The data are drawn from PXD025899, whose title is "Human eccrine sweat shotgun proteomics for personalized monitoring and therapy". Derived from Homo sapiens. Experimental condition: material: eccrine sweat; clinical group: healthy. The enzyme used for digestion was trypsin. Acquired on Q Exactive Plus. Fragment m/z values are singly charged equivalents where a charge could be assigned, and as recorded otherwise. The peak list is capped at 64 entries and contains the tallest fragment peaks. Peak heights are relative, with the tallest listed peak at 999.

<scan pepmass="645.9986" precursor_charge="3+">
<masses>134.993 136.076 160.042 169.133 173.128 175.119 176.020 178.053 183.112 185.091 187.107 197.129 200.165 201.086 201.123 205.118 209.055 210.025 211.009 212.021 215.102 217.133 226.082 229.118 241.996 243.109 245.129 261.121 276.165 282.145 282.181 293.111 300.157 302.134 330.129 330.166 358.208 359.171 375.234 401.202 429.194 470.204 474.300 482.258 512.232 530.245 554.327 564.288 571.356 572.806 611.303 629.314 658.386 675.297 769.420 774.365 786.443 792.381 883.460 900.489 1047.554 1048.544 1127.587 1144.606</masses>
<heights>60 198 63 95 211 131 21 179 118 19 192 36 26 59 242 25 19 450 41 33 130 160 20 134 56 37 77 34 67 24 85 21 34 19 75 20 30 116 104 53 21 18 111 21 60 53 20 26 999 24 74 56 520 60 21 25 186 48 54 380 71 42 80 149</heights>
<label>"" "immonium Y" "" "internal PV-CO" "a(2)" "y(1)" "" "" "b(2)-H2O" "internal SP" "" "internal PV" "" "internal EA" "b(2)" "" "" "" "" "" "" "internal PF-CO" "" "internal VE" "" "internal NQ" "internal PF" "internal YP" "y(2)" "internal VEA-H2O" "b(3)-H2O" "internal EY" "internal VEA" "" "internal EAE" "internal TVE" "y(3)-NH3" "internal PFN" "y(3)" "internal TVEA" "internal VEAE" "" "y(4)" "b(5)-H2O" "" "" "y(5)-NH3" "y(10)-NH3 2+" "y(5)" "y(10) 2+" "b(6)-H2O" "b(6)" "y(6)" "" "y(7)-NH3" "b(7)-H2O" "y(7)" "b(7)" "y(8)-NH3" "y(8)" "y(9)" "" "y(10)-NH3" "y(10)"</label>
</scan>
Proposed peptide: VTVEAEYPFNQSPVVTR [near certain, 99%]
Mods: none
Chemical formula: C87H134N22O28
Monoisotopic mass: 1934.9738 Da
Measured neutral mass: 1934.974 Da
Peptide ends: one end was not made by the enzyme
Stretches of unproven order: V1-T2, V3-E6